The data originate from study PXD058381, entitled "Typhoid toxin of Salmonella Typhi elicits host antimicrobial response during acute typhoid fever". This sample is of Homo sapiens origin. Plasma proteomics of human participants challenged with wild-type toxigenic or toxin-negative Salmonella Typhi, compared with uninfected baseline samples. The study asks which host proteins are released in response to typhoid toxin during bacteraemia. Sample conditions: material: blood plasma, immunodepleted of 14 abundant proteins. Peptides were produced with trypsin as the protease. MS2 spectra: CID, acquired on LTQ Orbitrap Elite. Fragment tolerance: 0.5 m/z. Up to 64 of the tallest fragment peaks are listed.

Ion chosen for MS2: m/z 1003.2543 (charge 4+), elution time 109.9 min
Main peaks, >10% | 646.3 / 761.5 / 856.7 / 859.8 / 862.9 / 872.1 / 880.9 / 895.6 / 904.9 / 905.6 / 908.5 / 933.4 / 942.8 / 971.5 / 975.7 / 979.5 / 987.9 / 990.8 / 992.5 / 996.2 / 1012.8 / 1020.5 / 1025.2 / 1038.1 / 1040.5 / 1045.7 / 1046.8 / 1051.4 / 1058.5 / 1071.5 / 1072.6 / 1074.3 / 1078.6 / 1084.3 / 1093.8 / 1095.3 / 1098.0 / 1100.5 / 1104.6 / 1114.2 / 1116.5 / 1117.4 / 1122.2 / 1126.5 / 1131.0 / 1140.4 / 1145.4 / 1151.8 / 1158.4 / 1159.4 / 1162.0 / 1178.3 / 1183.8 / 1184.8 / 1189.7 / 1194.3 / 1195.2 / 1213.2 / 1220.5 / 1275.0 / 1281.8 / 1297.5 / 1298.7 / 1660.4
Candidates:
1. ADLEKLTSLSDRYVSHFETEGPHVLLYFDSVPTSR via the M+1 peak	medium
2. ADLEKLTSLSDR(cit)YVSHFETEGPHVLLYFDSVPTSR	very low
Either deamidation, or the instrument picked a heavier isotope.
Precursor neutral mass: 4008.988 Da (M+1 peak)
Peak annotations (first sequence): 872.1: b23³⁺, 942.8: b25³⁺, 1122.2: b29³⁺, 1162.0: b20²⁺, 904.9: b24³⁺, 1071.5: y9, 908.5: y8, 1114.2: y29³⁺, 1184.8: y10, 646.3: y6, 1297.5: y11, 1072.6: y9+i, 1040.5: b10-H2O, 1098.0: y19²⁺, 1058.5: b10, 1046.8: b18²⁺, 1051.4: y27³⁺, 1151.8: y30³⁺, 761.5: y7, 971.5: b9